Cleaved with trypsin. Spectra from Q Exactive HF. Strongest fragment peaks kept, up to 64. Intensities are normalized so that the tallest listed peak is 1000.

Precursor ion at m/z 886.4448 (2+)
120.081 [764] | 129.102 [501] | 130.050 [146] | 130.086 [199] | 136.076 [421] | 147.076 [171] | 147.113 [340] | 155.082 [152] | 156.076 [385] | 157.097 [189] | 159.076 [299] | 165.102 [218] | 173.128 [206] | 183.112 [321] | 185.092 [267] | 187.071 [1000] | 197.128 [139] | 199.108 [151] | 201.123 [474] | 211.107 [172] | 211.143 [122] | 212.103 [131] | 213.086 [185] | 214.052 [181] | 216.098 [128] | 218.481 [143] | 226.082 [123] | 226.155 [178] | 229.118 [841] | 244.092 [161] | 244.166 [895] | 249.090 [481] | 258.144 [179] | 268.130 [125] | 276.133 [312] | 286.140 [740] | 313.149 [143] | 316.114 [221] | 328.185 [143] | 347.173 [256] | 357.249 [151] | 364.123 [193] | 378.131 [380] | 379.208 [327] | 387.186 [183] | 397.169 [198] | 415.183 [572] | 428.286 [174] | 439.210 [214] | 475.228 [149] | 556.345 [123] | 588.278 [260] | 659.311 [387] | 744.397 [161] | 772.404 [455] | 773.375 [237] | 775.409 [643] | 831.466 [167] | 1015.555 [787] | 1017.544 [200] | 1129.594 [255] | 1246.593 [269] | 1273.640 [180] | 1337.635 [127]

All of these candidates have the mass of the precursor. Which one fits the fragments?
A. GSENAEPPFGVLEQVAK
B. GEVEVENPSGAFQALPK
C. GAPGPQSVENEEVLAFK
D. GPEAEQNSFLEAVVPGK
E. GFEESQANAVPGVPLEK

Answer: B

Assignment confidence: high
What each peak is: 120.08 -> Imm-F, 129.10 -> y1-H2O, 130.09 -> y1-NH3, 147.11 -> y1, 159.08 -> a2, 187.07 -> b2, 216.10 -> internal SGA, 226.16 -> y2-H2O, 244.17 -> y2, 258.14 -> a3, 268.13 -> b3-H2O, 276.13 -> internal GAF, 286.14 -> b3, 313.15 -> internal PSGA, 328.19 -> internal VEV, 347.17 -> internal AFQ, 357.25 -> y3, 387.19 -> a4, 397.17 -> b4-H2O, 415.18 -> b4, 428.29 -> y4, 556.35 -> y5, 588.28 -> internal PSGAFQ, 831.47 -> y8, 1015.56 -> y10, 1129.59 -> y11